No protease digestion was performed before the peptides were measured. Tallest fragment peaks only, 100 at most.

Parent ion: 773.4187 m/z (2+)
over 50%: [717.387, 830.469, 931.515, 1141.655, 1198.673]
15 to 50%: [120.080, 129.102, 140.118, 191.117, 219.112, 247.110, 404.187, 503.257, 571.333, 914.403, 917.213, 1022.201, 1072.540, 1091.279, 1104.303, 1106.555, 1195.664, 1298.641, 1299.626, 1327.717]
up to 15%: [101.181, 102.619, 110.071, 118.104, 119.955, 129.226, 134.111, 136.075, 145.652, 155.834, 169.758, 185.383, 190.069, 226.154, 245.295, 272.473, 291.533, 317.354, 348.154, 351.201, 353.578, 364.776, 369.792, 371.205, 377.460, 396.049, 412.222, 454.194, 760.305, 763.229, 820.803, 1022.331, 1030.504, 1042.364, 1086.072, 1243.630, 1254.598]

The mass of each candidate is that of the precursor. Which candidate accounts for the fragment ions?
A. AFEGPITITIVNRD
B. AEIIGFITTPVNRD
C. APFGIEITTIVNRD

The answer is AFEGPITITIVNRD, option A.

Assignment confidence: near certain, 99%
Explained peaks:
  1198.673 y11
  931.515 y8
  717.387 y6
  1141.655 y10
  830.469 y7
  1327.717 y12
  503.257 y4
  219.112 b2
  191.117 a2
  120.080 imm F
  404.187 y3
  571.333 y10²⁺
  348.154 b3